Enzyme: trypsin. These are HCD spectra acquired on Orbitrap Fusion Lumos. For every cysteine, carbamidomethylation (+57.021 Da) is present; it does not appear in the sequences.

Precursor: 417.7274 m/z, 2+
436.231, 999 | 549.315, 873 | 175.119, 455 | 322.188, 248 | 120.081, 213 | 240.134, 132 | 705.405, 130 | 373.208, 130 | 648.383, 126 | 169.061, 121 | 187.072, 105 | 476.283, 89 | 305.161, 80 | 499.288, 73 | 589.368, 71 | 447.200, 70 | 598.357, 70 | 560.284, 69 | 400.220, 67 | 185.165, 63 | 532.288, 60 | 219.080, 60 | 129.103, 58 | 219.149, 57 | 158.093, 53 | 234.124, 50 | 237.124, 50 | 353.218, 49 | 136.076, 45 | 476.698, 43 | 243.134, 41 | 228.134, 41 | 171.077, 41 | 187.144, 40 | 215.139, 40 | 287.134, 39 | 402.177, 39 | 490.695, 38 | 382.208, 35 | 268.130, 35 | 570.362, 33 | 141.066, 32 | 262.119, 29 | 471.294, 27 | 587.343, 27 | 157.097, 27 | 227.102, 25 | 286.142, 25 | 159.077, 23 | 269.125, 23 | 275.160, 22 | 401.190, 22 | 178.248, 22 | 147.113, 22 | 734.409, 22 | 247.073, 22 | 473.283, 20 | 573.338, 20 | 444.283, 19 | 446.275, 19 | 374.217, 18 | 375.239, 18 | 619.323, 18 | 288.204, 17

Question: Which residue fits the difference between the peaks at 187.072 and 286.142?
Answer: The match is valine (V): gap 99.070, residue mass 99.068.

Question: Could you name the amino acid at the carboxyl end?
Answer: Arginine, written R.

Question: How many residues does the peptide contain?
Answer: Residue count: 7.

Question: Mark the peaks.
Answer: 175.119 y1, 322.188 y2, 436.231 y3, 549.315 y4, 275.160 y4 2+, 648.383 y5, 705.405 y6, 187.072 b2, 286.142 b3, 158.093 y1-NH3, 305.161 y2-NH3, 532.288 y4-NH3, 169.061 b2-H2O, 268.130 b3-H2O, 159.077 a2, 129.103 internal-GV-CO, 157.097 internal-GV, 228.134 internal-IN, 234.124 internal-NF-CO, 262.119 internal-NF, 120.081 imm F

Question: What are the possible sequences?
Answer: EGVINFR, 99%

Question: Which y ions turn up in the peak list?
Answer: y1, y2, y3, y4, y5 and y6.